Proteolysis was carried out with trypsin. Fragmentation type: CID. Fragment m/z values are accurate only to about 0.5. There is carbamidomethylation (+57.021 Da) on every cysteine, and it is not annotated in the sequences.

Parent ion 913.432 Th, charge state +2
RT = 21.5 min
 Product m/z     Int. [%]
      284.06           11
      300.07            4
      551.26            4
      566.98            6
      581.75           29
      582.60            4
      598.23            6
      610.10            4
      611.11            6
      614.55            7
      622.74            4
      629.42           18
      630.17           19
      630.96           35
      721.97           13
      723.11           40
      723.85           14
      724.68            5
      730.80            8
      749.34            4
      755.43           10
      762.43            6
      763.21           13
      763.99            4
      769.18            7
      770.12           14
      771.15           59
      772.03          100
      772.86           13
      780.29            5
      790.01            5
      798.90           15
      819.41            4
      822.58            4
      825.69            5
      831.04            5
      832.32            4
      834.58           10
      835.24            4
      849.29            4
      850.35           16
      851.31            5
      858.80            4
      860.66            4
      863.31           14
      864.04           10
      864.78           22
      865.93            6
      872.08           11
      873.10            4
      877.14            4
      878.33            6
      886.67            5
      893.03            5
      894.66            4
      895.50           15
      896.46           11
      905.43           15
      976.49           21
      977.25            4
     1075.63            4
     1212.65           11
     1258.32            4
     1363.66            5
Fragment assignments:
798.90  y15(2+)
832.32  b9-H2O
834.58  y16(2+)
850.35  b9
851.31  b9+i
905.43  y8
976.49  y9
1075.63  y10
1212.65  y11
1363.66  b14
Assignment: SAAPSEAHVAPSEETSQK - 90%
Mods: none
Elemental formula: C75H120N22O31
Calculated mass: 1824.8490 Da
Share of listed intensity explained: 14%
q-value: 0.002
Precursor neutral mass: 1824.849 Da
Order taken from the database: S1-A2, P4-A7, P11-E14, T15-K18